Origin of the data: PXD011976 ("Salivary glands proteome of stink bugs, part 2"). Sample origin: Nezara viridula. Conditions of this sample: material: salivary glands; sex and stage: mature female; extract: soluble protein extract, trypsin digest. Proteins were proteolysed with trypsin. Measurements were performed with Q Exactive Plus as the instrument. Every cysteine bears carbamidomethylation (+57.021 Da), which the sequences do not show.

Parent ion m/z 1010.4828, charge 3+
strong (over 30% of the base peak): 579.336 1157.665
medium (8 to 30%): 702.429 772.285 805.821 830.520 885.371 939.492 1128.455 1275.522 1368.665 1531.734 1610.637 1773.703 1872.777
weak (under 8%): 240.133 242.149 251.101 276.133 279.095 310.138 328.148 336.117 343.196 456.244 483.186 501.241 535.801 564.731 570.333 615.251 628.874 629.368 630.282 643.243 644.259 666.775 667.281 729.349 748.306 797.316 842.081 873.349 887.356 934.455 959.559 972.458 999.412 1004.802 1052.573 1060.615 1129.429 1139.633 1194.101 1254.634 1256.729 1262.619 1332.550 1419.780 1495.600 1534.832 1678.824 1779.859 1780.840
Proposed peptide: DDFQHELNEFGYDYVPTEKPIVFAR
Confidence: 99%
Alternative assignments: nothing close
Elemental formula: C140H197N33O43
Mass error: +0.7 ppm
Share of listed intensity explained: 78%
Cleavages seen: 16 of 24
From protein: Protein disulfide-isomerase (NEZAVI_LOCUS3568, A0A9P0H442)
Position in protein: 295-319
Residues the ladder does not order: D1-Q4, P20-R25
Fragment ions:
mz,ion
1157.665,y10
579.336,y10++
702.429,y6
1128.455,b9
1610.637,b13
1872.777,b15
1275.522,b10
1773.703,b14
772.285,b6
805.821,b13++
830.520,y7
885.371,b7
1332.550,b11
483.186,internal FGYD
336.117,internal GYD
1060.615,y9
999.412,b8
643.243,b5
456.244,internal PTEK
667.281,b11++ isotope
1256.729,y11
570.333,y10-H2O++
797.316,b13-NH3++
628.874,y11++
666.775,b11++
279.095,internal YD
1495.600,b12
959.559,y8
564.731,b9++
887.356,b14++
748.306,b12++
1262.619,y21++
310.138,internal PTE-H2O
1534.832,y13
1419.780,y12
328.148,internal PTE
1194.101,y20++
276.133,internal FQ
1004.802,precursor-NH3+++
615.251,a5
251.101,internal YD-CO
Likely also present: IQTFYNDSLPIVEYYR, charge 2, m/z 1011.00; its peaks: b2 242.149, b3 343.196, y3 501.241, y4 630.282, y5 729.349, y7 939.492, y8 1052.573, y10 1254.634, y12 1531.734, y14 1779.859